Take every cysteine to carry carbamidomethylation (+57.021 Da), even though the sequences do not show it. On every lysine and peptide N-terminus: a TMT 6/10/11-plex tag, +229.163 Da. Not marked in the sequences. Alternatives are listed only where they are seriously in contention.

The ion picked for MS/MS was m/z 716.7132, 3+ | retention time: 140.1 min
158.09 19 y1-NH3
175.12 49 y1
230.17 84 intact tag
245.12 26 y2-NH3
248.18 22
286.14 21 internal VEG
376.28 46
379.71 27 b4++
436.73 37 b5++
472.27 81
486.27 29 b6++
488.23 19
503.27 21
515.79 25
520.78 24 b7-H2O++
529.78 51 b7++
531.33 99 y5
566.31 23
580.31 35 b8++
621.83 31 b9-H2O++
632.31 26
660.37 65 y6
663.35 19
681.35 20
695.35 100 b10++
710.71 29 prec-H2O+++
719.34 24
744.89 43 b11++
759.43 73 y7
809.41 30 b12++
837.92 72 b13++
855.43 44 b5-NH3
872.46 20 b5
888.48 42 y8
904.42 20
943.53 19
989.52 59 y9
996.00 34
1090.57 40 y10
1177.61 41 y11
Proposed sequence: WRGENVSTTEVEGVLSR (confidence 0.99)
Modifications: only the fixed ones; Precursor error: +0.2 ppm; Source protein: Long-chain fatty acid transport protein 1 (SLC27A1, Q6PCB7); Location: 514-530; Measured neutral mass: 2147.118 Da; Residues whose order the peaks leave open: W1-E4, V14-S16

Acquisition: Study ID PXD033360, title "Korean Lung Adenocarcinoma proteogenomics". organism=Homo sapiens. Sample details: material: lung tissue; clinical group: never-smoker lung adenocarcinoma without EGFR or ALK alteration; extract: tryptic peptides, high-pH reversed-phase fraction, global proteome; fraction: 9. The digest was prepared with trypsin. For these measurements the instrument was Q Exactive and fragmentation was done by HCD.